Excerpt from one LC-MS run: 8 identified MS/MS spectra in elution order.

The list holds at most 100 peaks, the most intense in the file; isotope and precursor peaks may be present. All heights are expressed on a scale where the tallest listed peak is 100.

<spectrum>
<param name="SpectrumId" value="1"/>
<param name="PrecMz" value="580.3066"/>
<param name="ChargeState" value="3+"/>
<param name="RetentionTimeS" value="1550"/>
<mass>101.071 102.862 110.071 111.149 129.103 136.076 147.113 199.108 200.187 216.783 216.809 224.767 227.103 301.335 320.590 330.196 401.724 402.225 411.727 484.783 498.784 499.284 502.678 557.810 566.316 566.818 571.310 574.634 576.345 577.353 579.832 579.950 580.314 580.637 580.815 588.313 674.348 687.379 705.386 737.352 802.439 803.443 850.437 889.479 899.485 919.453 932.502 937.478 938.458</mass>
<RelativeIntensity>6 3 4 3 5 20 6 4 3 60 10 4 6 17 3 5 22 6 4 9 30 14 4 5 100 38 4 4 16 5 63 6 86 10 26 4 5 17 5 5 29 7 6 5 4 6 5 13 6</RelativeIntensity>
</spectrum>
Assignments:
y(1): 147.11
y(5): 576.35
y(6): 705.39
y(7): 802.44
y(7)^2: 401.72
y(8): 889.48
b(6): 588.31
b(7): 687.38
b(8): 850.44
b(9): 937.48
y(1)-H2O: 129.10
b(9)-H2O: 919.45
precursor-NH3^3: 574.63
imm. Y: 136.08
y(7)^2+i: 402.23
y(5)+i: 577.35
y(7)+i: 803.44
Suggested sequence: IGSRSSVYSPESSVRK (probable, 90%)
Modified residues: none
Formula: C73H123N23O26
Bonds covered: 7 of 15
Measured neutral mass: 1737.898 Da

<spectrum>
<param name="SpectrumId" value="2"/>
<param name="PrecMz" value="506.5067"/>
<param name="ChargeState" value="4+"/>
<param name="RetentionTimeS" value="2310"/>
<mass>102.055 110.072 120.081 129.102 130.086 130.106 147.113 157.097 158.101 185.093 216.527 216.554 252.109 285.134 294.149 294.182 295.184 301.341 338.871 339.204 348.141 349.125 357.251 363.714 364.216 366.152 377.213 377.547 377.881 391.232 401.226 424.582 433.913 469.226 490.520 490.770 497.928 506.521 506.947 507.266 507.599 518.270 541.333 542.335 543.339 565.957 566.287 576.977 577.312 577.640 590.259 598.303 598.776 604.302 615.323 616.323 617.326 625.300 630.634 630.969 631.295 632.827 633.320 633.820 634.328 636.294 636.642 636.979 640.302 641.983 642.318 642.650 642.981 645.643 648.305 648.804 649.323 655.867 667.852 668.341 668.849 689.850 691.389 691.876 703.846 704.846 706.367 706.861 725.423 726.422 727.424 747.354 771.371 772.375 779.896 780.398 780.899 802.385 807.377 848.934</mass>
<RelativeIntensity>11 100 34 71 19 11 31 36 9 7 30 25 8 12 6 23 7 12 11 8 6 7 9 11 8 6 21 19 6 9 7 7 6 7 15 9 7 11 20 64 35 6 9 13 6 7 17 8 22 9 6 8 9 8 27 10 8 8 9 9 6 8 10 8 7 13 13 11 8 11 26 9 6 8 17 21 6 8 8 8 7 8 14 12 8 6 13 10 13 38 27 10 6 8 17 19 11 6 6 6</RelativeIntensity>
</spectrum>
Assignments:
y(1): 147.11
y(2): 294.18
y(4): 518.27
y(5): 615.32
y(10)^2: 632.83
y(11)^2: 706.37
y(12)^2: 779.90
y(13)^3: 565.96
y(15)^3: 641.98
b(10)^2: 648.31
y(1)-H2O: 129.10
y(1)-NH3: 130.09
y(5)-NH3: 598.30
int. NNH: 366.15
imm. E: 102.06
imm. H: 110.07
imm. F: 120.08
y(1)-H2O+i: 130.11
y(2)+i: 295.18
y(5)+i: 616.32
y(5)+2i: 617.33
b(10)^2+i: 648.80
y(12)^2+i: 780.40
y(12)^2+2i: 780.90
Suggested sequence: VNNHFFHRENLPSHFK (confident, 99%)
Modified residues: none
Formula: C93H131N29O23
Bonds covered: 10 of 15
Measured neutral mass: 2021.998 Da

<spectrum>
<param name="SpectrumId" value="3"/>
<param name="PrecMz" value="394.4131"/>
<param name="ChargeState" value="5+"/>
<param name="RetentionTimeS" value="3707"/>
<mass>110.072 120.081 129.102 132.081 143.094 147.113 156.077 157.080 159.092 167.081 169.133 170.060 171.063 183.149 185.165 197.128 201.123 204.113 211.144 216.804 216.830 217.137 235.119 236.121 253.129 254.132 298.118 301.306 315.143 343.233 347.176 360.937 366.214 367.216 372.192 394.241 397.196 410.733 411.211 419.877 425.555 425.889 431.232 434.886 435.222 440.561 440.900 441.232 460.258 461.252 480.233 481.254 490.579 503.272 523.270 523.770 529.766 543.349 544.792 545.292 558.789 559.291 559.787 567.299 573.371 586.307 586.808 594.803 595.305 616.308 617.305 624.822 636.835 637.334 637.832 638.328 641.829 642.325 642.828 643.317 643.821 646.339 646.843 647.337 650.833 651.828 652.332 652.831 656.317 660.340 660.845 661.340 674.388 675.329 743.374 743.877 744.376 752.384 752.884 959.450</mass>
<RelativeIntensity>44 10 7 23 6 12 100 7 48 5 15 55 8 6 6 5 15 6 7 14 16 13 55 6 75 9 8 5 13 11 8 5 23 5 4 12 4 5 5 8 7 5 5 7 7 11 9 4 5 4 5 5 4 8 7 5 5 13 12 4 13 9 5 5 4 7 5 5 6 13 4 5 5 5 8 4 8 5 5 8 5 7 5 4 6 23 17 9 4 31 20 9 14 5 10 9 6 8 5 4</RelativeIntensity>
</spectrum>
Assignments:
y(1): 156.08
y(2): 253.13
y(3): 366.21
y(13)^3: 481.25
b(2): 315.14
b(10)^2: 624.82
b(11)^2: 660.34
b(11)^3: 440.56
b(13)^2: 752.38
y(2)-H2O: 235.12
b(2)-NH3: 298.12
b(5)-H2O: 646.34
b(10)-NH3^2: 616.31
b(11)-NH3^2: 651.83
b(13)-H2O^2: 743.37
int. LP-CO: 183.15
int. LP: 211.14
imm. H: 110.07
imm. F: 120.08
imm. W: 159.09
y(1)+i: 157.08
y(2)-H2O+i: 236.12
y(2)+i: 254.13
y(3)+i: 367.22
b(5)-H2O+i: 647.34
b(11)-NH3^2+i: 652.33
b(11)-NH3^2+2i: 652.83
b(11)^2+i: 660.85
b(13)-H2O^2+i: 743.88
b(13)-H2O^2+2i: 744.38
b(13)^2+i: 752.88
Suggested sequence: WQIVHFHRSGAPSVLPH (confident, 99%)
Modified residues: none
Formula: C92H134N28O21
Bonds covered: 8 of 16
Measured neutral mass: 1967.029 Da

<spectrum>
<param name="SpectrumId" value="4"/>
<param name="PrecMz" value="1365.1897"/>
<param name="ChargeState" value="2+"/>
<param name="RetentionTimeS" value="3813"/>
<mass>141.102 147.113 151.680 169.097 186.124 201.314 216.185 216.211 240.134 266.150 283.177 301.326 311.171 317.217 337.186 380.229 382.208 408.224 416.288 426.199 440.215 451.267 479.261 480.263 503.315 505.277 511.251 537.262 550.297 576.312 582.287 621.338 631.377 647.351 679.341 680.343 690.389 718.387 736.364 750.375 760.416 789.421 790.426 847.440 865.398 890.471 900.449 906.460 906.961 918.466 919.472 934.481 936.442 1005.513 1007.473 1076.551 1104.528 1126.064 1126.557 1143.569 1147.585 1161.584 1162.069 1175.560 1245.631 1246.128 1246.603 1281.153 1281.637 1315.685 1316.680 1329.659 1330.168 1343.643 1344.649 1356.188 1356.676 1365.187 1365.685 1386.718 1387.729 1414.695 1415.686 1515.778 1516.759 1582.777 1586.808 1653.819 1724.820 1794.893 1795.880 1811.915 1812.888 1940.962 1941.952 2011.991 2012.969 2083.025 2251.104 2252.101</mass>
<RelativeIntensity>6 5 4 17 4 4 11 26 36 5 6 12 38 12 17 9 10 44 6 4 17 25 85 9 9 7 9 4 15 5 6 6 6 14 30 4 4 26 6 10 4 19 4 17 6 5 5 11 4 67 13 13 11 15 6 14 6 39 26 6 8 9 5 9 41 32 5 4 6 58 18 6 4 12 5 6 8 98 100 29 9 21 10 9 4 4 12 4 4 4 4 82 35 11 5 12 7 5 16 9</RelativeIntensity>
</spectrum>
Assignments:
y(1): 147.11
y(3): 317.22
y(4): 416.29
y(5): 503.32
y(6): 631.38
y(7): 760.42
y(8): 847.44
y(9): 934.48
y(10): 1005.51
y(11): 1076.55
y(12): 1147.59
y(14): 1315.69
y(15): 1386.72
y(16): 1515.78
y(17): 1586.81
y(19): 1811.92
y(19)^2: 906.46
y(20): 1940.96
y(21): 2011.99
y(22): 2083.03
y(24): 2251.10
y(24)^2: 1126.06
y(25)^2: 1161.58
y(27)^2: 1245.63
y(28)^2: 1281.15
y(29)^2: 1329.66
b(2): 169.10
b(3): 240.13
b(4): 337.19
b(5): 408.22
b(6): 479.26
b(7): 576.31
b(8): 647.35
b(9): 718.39
b(10): 789.42
b(11): 918.47
b(13): 1143.57
b(15): 1343.64
b(16): 1414.70
b(18): 1582.78
b(19): 1653.82
y(19)-NH3: 1794.89
b(11)-H2O: 900.45
a(2): 141.10
a(5): 380.23
a(6): 451.27
a(9): 690.39
a(11): 890.47
precursor-H2O^2: 1356.19
precursor^2: 1365.19
int. PAP: 266.15
int. APAA: 311.17
int. PAAAA: 382.21
int. AEPQ: 426.20
int. PAAAE: 440.22
int. PAPAAP: 505.28
int. PAAAEP: 537.26
b(6)+i: 480.26
b(10)+i: 790.43
y(19)^2+i: 906.96
b(11)+i: 919.47
y(24)^2+i: 1126.56
y(27)^2+i: 1246.13
y(14)+i: 1316.68
y(29)^2+i: 1330.17
b(15)+i: 1344.65
precursor^2+i: 1365.69
y(15)+i: 1387.73
y(20)+i: 1941.95
y(24)+i: 2252.10
Suggested sequence: APAPAAPAAAEPQAEAPAAAASSEQSVAVK (confident, 99%)
Modified residues: none
Formula: C117H189N33O42
Bonds covered: 26 of 29
Measured neutral mass: 2728.365 Da

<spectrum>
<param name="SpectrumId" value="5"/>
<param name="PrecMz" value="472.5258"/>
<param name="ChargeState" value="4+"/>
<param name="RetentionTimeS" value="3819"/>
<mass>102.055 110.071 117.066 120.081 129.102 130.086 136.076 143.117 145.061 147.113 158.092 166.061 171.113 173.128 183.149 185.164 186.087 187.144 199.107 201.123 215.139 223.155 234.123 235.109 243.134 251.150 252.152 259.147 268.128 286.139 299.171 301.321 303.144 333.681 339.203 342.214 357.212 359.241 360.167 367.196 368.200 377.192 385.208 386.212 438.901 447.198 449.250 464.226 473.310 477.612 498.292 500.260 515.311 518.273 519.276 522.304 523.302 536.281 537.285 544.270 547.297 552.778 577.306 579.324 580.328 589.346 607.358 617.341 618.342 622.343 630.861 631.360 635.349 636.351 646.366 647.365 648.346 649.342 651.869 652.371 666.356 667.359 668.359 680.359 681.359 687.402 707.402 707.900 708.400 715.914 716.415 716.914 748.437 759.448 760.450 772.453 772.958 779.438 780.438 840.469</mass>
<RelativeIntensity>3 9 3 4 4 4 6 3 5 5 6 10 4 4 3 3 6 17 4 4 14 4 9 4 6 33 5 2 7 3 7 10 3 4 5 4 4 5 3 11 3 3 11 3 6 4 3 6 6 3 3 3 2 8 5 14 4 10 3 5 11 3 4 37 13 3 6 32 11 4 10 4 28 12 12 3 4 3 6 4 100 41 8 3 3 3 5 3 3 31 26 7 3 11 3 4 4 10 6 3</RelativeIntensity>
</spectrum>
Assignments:
y(1): 147.11
y(11)^2: 630.86
y(12)^2: 687.40
y(13)^2: 715.91
y(13)^3: 477.61
y(14)^2: 772.45
y(14)^3: 515.31
b(2): 243.13
y(1)-H2O: 129.10
y(1)-NH3: 130.09
y(4)-NH3^2: 201.12
y(11)-NH3^2: 622.34
y(13)-NH3^2: 707.40
a(2): 215.14
imm. E: 102.06
imm. F: 120.08
y(11)^2+i: 631.36
y(13)-NH3^2+i: 707.90
y(13)-NH3^2+2i: 708.40
y(13)^2+i: 716.42
y(13)^2+2i: 716.91
y(14)^2+i: 772.96
Suggested sequence: LETLGIGQRTPFRTGIK (probable, 90%)
Modified residues: none
Formula: C84H143N25O24
Bonds covered: 6 of 16
Measured neutral mass: 1886.074 Da
Likely co-fragmented peptide: NALVWRSV, 2+, precursor 472.77. Ions: b(2) 186.09, b(3) 299.17, y(4) 547.30, y(5) 646.37, y(6) 759.45

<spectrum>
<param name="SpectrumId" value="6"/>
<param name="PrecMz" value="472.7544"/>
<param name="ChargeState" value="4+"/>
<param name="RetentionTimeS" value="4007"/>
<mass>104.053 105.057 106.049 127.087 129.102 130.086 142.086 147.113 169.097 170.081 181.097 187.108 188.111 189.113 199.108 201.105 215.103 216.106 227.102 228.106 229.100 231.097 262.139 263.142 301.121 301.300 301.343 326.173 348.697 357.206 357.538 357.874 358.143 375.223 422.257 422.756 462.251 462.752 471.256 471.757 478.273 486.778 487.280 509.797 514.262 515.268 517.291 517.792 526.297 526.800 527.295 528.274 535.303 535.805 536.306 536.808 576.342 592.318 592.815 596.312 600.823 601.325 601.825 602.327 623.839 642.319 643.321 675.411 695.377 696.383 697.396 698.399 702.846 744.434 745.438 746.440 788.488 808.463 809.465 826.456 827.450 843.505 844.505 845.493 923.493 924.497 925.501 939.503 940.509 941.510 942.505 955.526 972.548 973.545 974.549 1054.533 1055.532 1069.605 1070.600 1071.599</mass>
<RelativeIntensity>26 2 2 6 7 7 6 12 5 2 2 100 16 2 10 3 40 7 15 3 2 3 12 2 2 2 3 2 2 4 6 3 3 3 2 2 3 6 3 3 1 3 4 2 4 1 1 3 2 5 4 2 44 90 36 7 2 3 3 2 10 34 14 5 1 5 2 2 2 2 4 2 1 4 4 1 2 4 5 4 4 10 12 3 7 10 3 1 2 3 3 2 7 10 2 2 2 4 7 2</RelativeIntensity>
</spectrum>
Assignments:
y(1): 147.11
y(5): 576.34
y(6): 675.41
y(7): 788.49
y(9)^2: 509.80
y(11)^2: 623.84
b(4): 514.26
b(5): 642.32
y(1)-H2O: 129.10
y(1)-NH3: 130.09
imm. M: 104.05
imm. M+i: 105.06
b(4)+i: 515.27
b(5)+i: 643.32
Suggested sequence: ERLDQPMTEIVSRVSK (probable, 90%)
Modified residues: none
Formula: C79H138N24O27S
Bonds covered: 7 of 15
Measured neutral mass: 1886.988 Da
Likely co-fragmented peptide: DVMPEVNRVLDK, 3+, precursor 472.25. Ions: b(2) 215.10, y(2) 262.14, y(3) 375.22, y(6) 744.43, y(7) 843.51, y(8) 972.55

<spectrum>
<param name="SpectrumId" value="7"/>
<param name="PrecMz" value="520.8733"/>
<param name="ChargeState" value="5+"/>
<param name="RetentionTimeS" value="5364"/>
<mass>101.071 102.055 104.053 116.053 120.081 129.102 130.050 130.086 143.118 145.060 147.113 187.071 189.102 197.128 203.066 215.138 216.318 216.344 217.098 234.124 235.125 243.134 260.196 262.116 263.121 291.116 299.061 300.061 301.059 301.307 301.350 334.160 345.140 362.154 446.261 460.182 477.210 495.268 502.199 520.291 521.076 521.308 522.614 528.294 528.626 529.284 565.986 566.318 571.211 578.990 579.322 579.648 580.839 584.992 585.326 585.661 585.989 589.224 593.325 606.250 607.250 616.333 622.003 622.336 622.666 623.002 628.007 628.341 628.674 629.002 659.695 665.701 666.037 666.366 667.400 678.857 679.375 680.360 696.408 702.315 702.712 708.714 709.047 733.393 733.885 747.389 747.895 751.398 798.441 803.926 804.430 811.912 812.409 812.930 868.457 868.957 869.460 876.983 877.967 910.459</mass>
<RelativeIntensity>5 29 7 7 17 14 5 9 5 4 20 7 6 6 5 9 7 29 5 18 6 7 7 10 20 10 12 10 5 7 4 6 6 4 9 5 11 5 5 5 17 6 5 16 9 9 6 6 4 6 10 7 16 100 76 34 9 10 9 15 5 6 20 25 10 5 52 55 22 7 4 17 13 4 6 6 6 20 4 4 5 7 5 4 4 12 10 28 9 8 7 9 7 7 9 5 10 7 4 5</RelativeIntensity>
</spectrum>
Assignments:
y(1): 147.11
y(2): 260.20
y(5): 667.40
y(6): 798.44
y(9)^2: 529.28
y(13)^3: 495.27
y(14)^3: 528.29
y(15)^3: 565.99
y(16)^2: 876.98
y(16)^3: 584.99
y(17)^3: 628.01
y(18)^3: 665.70
y(19)^3: 708.71
y(21)^3: 751.40
b(2): 262.12
b(5): 477.21
b(6): 606.25
y(1)-H2O: 129.10
y(1)-NH3: 130.09
y(13)-H2O^2: 733.39
y(13)-NH3^2: 733.89
y(16)-NH3^2: 868.46
b(5)-NH3: 460.18
b(6)-NH3: 589.22
b(7)-NH3: 702.32
a(2): 234.12
int. SG: 145.06
int. EG: 187.07
int. EL-CO: 215.14
int. EL: 243.13
int. SGAE: 345.14
imm. Q: 101.07
imm. E: 102.06
imm. M: 104.05
imm. F: 120.08
a(2)+i: 235.13
y(14)^3+i: 528.63
y(15)^3+i: 566.32
y(16)^3+i: 585.33
y(16)^3+2i: 585.66
b(6)+i: 607.25
y(17)^3+i: 628.34
y(17)^3+2i: 628.67
y(17)^3+3i: 629.00
y(18)^3+i: 666.04
y(18)^3+2i: 666.37
y(19)^3+i: 709.05
y(16)-NH3^2+i: 868.96
y(16)-NH3^2+2i: 869.46
Suggested sequence: NFSGAELEGLVRAAQSTAMNRHIK (confident, 99%)
Modified residues: none
Formula: C110H182N36O35S
Bonds covered: 14 of 23
Measured neutral mass: 2599.330 Da

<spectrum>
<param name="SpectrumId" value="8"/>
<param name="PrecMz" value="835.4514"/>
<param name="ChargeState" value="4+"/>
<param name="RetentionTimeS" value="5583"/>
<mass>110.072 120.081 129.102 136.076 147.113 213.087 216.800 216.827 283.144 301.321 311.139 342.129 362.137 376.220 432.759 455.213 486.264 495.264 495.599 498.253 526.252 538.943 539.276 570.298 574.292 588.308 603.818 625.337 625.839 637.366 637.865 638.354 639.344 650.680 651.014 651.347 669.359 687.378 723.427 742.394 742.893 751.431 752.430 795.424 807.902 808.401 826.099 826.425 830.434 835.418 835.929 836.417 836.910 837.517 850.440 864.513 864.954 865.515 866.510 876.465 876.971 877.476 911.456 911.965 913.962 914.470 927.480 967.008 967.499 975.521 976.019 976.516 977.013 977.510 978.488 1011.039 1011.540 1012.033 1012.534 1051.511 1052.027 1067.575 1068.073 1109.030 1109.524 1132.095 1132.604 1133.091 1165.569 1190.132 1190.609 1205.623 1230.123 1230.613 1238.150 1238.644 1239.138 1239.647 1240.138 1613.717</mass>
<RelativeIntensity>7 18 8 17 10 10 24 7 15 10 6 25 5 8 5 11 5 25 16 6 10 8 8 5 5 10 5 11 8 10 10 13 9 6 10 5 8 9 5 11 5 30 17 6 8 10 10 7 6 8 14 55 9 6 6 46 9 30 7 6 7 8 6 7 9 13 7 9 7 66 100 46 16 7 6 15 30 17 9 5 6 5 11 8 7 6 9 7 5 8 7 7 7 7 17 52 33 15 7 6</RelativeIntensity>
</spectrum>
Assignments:
y(1): 147.11
y(11)^2: 637.37
y(15)^2: 876.47
y(17)^2: 975.52
y(17)^3: 650.68
y(18)^2: 1011.04
y(19)^2: 1067.58
y(20)^2: 1132.10
y(22)^2: 1238.15
b(6): 638.35
b(7): 751.43
b(7)^2: 376.22
b(8): 864.51
b(8)^2: 432.76
b(11): 1205.62
b(18)^2: 976.02
y(1)-H2O: 129.10
b(18)-H2O^2: 967.01
a(7): 723.43
int. PDE: 342.13
int. IPDE: 455.21
int. LDTR: 486.26
int. PDELA: 526.25
imm. Y: 136.08
y(11)^2+i: 637.87
y(17)^3+i: 651.01
y(17)^3+2i: 651.35
b(7)+i: 752.43
b(8)+i: 865.52
y(15)^2+i: 876.97
y(15)^2+2i: 877.48
b(18)^2+i: 976.52
b(18)^2+2i: 977.01
b(18)^2+3i: 977.51
y(18)^2+i: 1011.54
y(18)^2+2i: 1012.03
y(18)^2+3i: 1012.53
y(19)^2+i: 1068.07
y(20)^2+i: 1132.60
Suggested sequence: GRPVPMLIPDELAPTYSLDTRSELPSSRLK (probable, 90%)
Modified residues: none
Formula: C147H244N40O46S
Bonds covered: 11 of 29
Measured neutral mass: 3337.776 Da

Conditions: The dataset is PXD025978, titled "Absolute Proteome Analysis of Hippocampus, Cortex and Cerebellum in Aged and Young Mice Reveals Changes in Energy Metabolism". Sample from Mus musculus. The sample: strain: C57BL/10J; extract: SDS lysate, MED FASP LysC and trypsin digest. The enzyme used for digestion was trypsin. Recorded with HCD fragmentation (instrument: Q Exactive HF).